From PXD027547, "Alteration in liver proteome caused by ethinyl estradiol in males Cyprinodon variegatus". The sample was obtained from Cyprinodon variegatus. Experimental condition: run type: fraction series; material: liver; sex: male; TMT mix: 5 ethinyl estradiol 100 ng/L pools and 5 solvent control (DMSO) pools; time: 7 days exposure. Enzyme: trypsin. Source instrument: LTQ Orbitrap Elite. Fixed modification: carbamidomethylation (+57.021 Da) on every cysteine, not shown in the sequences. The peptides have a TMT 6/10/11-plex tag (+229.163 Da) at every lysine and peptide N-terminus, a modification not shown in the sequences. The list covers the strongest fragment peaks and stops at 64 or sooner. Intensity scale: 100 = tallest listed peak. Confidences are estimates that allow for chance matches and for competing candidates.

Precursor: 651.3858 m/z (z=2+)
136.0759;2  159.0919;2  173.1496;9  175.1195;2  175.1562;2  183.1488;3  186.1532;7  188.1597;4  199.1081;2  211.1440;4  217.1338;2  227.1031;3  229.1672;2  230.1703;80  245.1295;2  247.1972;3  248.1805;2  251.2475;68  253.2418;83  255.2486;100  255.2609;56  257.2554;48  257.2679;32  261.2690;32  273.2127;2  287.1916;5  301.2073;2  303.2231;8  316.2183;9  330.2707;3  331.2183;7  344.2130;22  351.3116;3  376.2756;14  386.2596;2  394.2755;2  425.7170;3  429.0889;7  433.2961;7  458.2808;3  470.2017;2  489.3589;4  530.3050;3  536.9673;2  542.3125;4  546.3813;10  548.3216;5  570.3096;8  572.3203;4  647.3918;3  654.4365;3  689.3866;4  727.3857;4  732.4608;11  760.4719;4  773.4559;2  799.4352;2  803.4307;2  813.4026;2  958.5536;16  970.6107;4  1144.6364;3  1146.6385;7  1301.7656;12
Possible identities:
#1 NPEWGLK (prob. 90%)
Chemical formula: C55[13C]8H98N12[15N]2O15 | Monoisotopic mass: 1300.7545 Da | Matched intensity: 25% | Bond coverage: 5 of 6 | From protein: Methyltransferase-like 26 (A0A3Q2G265) | Position in protein: 163-169 | Neutral mass: 1300.757 Da | Stretches of unproven order: P2-E3
Fragment annotation:
mz,ion
376.2756,y1+
489.3589,y2+
546.3813,y3+
732.4608,y4+
958.5536,y6+
344.2130,b1+
570.3096,b3+
813.4026,b5+
316.2183,a1+
542.3125,a3+
1301.7656,p+
159.0919,immonium W
230.1703,intact tag